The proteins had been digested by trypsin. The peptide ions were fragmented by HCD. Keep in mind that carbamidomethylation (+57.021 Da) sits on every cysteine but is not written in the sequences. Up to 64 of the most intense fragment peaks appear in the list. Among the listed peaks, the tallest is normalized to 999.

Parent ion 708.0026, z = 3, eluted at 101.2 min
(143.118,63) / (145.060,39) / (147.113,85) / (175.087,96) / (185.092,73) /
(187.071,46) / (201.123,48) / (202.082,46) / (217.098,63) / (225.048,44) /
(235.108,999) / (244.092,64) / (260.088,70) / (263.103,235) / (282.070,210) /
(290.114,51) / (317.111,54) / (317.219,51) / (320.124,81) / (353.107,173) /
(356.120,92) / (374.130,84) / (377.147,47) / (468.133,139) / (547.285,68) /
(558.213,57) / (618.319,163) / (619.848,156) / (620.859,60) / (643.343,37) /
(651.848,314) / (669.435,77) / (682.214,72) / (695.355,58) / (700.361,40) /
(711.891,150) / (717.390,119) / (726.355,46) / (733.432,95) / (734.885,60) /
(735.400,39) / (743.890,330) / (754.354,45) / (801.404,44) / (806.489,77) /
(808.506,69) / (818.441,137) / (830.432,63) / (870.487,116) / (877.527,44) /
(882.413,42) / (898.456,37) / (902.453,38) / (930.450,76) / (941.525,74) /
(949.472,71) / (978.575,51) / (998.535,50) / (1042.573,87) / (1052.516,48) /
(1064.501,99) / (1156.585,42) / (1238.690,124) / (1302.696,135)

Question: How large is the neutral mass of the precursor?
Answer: 2120.986 Da, i.e. (m/z − 1.00728) × 3.

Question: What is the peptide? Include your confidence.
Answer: DFGGSGDPSPYTAHGVLM[+15.9949]GIK - near certain

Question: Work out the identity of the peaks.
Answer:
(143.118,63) ? / (145.060,39) GS internal / (147.113,85) y1 / (175.087,96) ? / (185.092,73) PS internal /
(187.071,46) ? / (201.123,48) ? / (202.082,46) GGS internal / (217.098,63) ? / (225.048,44) ? /
(235.108,999) a2 / (244.092,64) ? / (260.088,70) SGD internal / (263.103,235) b2 / (282.070,210) ? /
(290.114,51) ? / (317.111,54) GSGD internal / (317.219,51) y3 / (320.124,81) b3 / (353.107,173) ? /
(356.120,92) ? / (374.130,84) ? / (377.147,47) b4 / (468.133,139) ? / (547.285,68) ? /
(558.213,57) ? / (618.319,163) ? / (619.848,156) y12-CH4SO++ / (620.859,60) ? / (643.343,37) ? /
(651.848,314) y12++ / (669.435,77) y7-CH4SO / (682.214,72) ? / (695.355,58) ? / (700.361,40) ? /
(711.891,150) y14-CH4SO++ / (717.390,119) ? / (726.355,46) ? / (733.432,95) y7 / (734.885,60) y14-H2O++ /
(735.400,39) ? / (743.890,330) y14++ / (754.354,45) ? / (801.404,44) y15++ / (806.489,77) y8-CH4SO /
(808.506,69) ? / (818.441,137) ? / (830.432,63) ? / (870.487,116) y8 / (877.527,44) y9-CH4SO /
(882.413,42) ? / (898.456,37) y19-CH4SO++ / (902.453,38) ? / (930.450,76) y19++ / (941.525,74) y9 /
(949.472,71) ? / (978.575,51) y10-CH4SO / (998.535,50) ? / (1042.573,87) y10 / (1052.516,48) ? /
(1064.501,99) ? / (1156.585,42) ? / (1238.690,124) y12-CH4SO / (1302.696,135) y12

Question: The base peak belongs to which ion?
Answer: The ion a2 accounts for m/z 235.108: the first 2 residues (DF), charge 1+, minus CO.

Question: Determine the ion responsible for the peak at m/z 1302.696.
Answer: The peak at m/z 1302.696 belongs to y12, i.e. the last 12 residues (PYTAHGVLMGIK), charge 1+.